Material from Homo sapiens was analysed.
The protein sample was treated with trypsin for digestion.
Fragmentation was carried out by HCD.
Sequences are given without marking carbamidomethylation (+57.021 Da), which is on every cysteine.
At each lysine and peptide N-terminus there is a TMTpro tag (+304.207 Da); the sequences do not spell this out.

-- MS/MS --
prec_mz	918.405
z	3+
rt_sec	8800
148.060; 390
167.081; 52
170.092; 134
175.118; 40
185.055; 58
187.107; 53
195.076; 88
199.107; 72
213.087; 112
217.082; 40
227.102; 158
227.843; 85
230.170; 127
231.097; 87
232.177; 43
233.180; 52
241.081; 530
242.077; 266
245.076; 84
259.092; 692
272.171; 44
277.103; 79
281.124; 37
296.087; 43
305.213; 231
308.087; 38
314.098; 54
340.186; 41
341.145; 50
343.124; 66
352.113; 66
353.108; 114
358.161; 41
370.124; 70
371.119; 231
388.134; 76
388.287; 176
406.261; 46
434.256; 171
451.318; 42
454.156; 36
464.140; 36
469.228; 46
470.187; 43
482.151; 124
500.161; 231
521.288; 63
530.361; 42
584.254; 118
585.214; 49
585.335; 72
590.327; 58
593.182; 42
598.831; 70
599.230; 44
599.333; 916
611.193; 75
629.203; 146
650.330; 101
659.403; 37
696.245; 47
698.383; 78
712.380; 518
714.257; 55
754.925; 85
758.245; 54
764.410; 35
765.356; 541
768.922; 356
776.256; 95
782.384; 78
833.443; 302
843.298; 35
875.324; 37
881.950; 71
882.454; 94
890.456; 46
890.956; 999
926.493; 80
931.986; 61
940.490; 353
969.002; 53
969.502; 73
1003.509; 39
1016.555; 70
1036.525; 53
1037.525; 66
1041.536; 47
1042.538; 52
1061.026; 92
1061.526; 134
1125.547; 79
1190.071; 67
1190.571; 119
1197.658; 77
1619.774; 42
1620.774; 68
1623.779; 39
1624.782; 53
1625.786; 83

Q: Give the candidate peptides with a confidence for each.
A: ESEDKPEIEDVGS[Phospho]DEEEE, confident, 99%

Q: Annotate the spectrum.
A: y1 (148.060), int(PE-CO) (199.107), int(SE) (217.082), int(PE) (227.102), int(ED) (245.076), y2-H2O (259.092), y2 (277.103), whole tag (305.213), int(PEI) (340.186), int(IED) (358.161), y3-H2O (388.134), a1 (406.261), b1 (434.256), int(PEIE) (469.228), b2 (521.288), int(KP) (530.361), int(PEIED) (584.254), b5-H2O++ (590.327), b5++ (599.333), b3 (650.330), int(KPE) (659.403), b7++ (712.380), int(SEDK) (764.410), b4 (765.356), b8++ (768.922), y7-H3PO4 (776.256), b9++ (833.443), y8-H3PO4 (875.324), b10-H2O++ (881.950), b10-H2O++ isotope (882.454), b10++ (890.956), b11-NH3++ (931.986), b11++ (940.490), b12++ (969.002), b12++ isotope (969.502), b13-H3PO4++ (1003.509), b14-H3PO4++ (1061.026), b14-H3PO4++ isotope (1061.526), b15-H3PO4++ (1125.547), b16-H3PO4++ (1190.071), b16-H3PO4++ isotope (1190.571), b5 (1197.658)

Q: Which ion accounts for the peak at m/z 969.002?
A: You are looking at b12++ at m/z 969.002, which corresponds to the first 12 residues (ESEDKPEIEDVG), charge 2+.

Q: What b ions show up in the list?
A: b1, b2, b3, b4, b5, b7, b8, b9, b10, b11 and b12.

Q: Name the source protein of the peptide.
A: Heat shock protein HSP 90-alpha (HSP90AA1, P07900), residues 251 to 268.

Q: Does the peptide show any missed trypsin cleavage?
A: Missed cleavages: none.